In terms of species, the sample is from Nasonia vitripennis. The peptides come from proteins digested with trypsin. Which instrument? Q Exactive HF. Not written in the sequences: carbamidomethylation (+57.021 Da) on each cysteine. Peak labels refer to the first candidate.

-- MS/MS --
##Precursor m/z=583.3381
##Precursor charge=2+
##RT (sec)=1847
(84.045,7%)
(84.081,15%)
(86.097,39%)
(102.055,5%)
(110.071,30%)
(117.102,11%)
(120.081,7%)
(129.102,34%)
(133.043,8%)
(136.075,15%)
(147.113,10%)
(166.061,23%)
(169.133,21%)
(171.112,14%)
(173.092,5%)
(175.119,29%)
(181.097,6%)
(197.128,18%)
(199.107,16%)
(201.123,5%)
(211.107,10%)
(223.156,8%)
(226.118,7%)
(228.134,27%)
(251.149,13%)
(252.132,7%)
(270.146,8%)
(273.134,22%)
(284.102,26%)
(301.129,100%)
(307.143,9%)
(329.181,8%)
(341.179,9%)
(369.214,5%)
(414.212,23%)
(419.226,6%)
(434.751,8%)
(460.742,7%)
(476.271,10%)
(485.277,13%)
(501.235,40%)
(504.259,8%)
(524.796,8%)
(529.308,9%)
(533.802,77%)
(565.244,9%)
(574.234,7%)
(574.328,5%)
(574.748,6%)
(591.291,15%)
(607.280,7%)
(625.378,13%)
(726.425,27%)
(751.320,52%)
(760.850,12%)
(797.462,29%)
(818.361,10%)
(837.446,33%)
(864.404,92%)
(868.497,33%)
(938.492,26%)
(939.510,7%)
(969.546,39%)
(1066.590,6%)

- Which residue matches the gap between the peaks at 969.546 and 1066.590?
  Subtraction gives 97.044, which matches the residue mass of proline (P) (97.053).

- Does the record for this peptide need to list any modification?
  None.

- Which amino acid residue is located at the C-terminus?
  R, arginine.

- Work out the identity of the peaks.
  imm L/I (86.097); imm H (110.071); a2 (169.133); y1 (175.119); b2 (197.128); PTA-H2O internal (252.132); PTA internal (270.146); PTAA internal (341.179); b4 (369.214); y8^2 (434.751); y9-H2O^2 (476.271); y9^2 (485.277); y10-H2O^2 (524.796); y10^2 (533.802); parent-H2O^2 (574.328); y5 (625.378); y6 (726.425); y7 (797.462); y8 (868.497); y9 (969.546); y10 (1066.590)

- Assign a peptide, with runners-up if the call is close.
  VPTAATSHLLR
Match probability: 0.99
Other possibilities: nothing close
Likely interfering peptide: YHLCSPMTR/2 at m/z 582.77, with b2 (301.129); b3 (414.212); y4 (504.259); y5 (591.291); y6 (751.320); y7 (864.404)